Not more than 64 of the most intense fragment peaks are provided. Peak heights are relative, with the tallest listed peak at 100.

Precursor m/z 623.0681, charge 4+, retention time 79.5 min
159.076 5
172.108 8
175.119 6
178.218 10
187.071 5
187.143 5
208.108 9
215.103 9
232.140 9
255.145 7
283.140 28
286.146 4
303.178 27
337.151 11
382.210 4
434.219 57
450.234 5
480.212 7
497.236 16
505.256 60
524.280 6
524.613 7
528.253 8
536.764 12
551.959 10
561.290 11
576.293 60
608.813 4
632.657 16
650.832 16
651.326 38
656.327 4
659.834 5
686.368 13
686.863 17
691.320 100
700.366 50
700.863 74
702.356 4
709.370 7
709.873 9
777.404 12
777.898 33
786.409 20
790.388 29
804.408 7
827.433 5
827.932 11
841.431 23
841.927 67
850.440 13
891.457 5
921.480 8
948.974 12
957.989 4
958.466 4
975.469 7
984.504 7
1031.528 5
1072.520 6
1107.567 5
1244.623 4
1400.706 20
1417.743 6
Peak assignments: y7 691.320; b12-NH3^2+ 700.863; b15-NH3^2+ 841.927; y6 576.293; y5 505.256; y4 434.219; b12-H2O^2+ 700.366; b11-NH3^2+ 651.326; b14-NH3^2+ 777.898; y8 790.388; internal-PGQ 283.140; y3 303.178; b15-H2O^2+ 841.431; b12-NH3 1400.706; b14^2+ 786.409; b11-H2O^2+ 650.832; internal-PGQVD 497.236; b15^2+ 850.440; b17-NH3^2+ 948.974; y11^2+ 536.764; b14-H2O^2+ 777.404; b3-NH3 337.151; internal-VD 215.103; b12^2+ 13C 709.873; y2 232.140; b2-H2O 208.108; y11-NH3^2+ 528.253; b8-NH3 921.480; b12^2+ 709.370; b14^3+ 524.613; y10 975.469; y11 1072.520; b12 1417.743; y1 175.119; b9-NH3 1107.567; b11^2+ 659.834; internal-DA 187.071; b4-NH3 450.234; b16-NH3^2+ 891.457; internal-DA-CO 159.076; internal-VPGQ 382.210; b10-NH3 1244.623
What it could be:
  QPQLISRDWHGVPGQVDAAMAGR - high, 99%
Error: +1.6 ppm; Matched intensity: 84%; Backbone bonds with an ion: 12 of 22; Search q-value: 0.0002; Stretches of unproven order: Q1-G11

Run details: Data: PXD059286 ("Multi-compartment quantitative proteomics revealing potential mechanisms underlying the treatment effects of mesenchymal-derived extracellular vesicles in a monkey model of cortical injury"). The sample was prepared from Macaca mulatta. Aged female rhesus monkeys received a cortical injury to the hand area of primary motor cortex and were given intravenous vehicle (PBS) or mesenchymal stromal cell-derived extracellular vesicles; brain tissue, CSF and plasma proteomes were profiled over time. These runs are depleted plasma collected 14 days after injury, before the second infusion, from six monkeys. Sample conditions: material: depleted plasma; health: cortical injury of primary motor cortex; time: 14 days after injury (before second infusion). Proteins were proteolysed with trypsin. The peptide ions were fragmented by HCD; the mass spectrometer was Orbitrap Fusion Lumos.